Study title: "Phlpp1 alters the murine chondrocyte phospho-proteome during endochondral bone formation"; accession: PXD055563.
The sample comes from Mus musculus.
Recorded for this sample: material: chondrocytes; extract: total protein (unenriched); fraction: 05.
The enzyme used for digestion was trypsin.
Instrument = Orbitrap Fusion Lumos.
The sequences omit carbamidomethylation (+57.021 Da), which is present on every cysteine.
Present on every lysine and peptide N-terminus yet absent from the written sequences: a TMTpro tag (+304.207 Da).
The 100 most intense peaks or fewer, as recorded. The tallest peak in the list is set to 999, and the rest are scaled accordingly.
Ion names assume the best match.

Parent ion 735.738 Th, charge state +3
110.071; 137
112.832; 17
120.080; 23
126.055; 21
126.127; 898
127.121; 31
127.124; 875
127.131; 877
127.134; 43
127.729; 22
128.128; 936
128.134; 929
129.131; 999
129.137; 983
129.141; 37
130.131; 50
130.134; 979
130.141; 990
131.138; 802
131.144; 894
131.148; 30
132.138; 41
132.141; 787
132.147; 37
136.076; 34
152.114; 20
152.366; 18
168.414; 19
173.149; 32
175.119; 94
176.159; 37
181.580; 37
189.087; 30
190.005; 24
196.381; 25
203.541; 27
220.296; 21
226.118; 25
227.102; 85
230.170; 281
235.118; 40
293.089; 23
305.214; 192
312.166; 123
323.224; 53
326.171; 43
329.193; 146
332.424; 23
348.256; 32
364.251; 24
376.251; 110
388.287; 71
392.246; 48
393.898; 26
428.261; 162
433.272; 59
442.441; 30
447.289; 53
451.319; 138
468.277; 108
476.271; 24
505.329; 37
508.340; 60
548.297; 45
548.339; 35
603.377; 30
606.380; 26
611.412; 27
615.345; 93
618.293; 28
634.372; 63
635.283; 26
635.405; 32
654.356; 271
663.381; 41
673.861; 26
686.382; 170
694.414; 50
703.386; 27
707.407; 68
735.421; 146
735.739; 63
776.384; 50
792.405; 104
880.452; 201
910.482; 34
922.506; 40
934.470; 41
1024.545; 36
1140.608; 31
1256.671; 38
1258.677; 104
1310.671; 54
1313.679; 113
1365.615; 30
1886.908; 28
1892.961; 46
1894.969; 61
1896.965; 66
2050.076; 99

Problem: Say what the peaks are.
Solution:
126.127: tag reporter
127.121: tag reporter
127.124: tag reporter
127.131: tag reporter
127.134: tag reporter
128.128: tag reporter
128.134: tag reporter
129.131: tag reporter
129.137: tag reporter
129.141: tag reporter
130.131: tag reporter
130.134: tag reporter
130.141: tag reporter
131.138: tag reporter
131.144: tag reporter
131.148: tag reporter
132.138: tag reporter
132.141: tag reporter
132.147: tag reporter
175.119: y1
305.214: tag ion
312.166: y3-NH3
326.171: internal PEV
329.193: y3
348.256: a1
376.251: b1
428.261: y4
447.289: b2
548.339: b3
654.356: y6
663.381: b7 2+
707.407: y10 2+
735.739: precursor 3+
792.405: b5
880.452: y8

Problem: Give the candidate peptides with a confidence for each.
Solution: AATEDTKPEPEVPGR
Match probability: 0.99
Other candidates: none

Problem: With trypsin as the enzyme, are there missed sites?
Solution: None were missed.

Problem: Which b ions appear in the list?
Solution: b1, b2, b3, b5 and b7.

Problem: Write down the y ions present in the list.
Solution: y1, y3, y4, y6, y8 and y10.

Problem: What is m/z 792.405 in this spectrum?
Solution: m/z 792.405 = b5; the first 5 residues (AATED), charge 1+.